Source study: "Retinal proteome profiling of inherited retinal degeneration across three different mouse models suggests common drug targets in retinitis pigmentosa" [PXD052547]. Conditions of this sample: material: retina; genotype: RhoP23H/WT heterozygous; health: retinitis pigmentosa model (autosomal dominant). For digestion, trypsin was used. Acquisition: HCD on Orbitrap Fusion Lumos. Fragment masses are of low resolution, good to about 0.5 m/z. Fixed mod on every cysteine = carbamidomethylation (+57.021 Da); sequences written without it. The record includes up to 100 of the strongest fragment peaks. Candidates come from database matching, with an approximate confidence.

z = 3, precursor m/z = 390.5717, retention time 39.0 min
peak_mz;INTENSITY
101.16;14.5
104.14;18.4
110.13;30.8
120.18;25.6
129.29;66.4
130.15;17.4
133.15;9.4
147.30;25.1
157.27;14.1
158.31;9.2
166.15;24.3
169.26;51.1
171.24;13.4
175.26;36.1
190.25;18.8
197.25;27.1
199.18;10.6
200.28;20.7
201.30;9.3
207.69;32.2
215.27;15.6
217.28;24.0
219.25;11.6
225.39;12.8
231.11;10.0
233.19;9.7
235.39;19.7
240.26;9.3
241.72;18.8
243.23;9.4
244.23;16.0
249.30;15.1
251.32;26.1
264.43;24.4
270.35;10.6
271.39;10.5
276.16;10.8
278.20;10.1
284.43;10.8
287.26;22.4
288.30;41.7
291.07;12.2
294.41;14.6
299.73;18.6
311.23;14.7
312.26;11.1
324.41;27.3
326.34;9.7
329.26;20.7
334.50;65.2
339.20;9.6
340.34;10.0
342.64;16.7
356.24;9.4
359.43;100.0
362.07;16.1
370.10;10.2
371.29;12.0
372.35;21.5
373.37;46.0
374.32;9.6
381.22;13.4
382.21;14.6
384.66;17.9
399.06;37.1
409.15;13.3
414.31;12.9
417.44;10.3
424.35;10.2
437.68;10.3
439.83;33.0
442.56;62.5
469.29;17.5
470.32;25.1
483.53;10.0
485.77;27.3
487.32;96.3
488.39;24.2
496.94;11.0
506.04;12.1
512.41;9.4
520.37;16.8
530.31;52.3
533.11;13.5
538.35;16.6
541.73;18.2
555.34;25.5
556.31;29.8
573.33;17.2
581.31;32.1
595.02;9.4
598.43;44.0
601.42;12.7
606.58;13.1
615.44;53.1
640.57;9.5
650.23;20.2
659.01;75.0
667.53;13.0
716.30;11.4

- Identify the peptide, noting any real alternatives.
  AKEILQQALR
Probability correct: 0.99
Other candidates: n/a

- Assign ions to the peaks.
  175.26 = y1 | 288.30 = y2 | 359.43 = y3 | 487.32 = y4 | 615.44 = y5 | 200.28 = b2 | 329.26 = b3 | 555.34 = b5 | 488.39 = y4 iso1

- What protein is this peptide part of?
  Retinol-binding protein 3 (Rbp3, P49194), residues 1224 to 1233.

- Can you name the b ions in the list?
  b2, b3 and b5.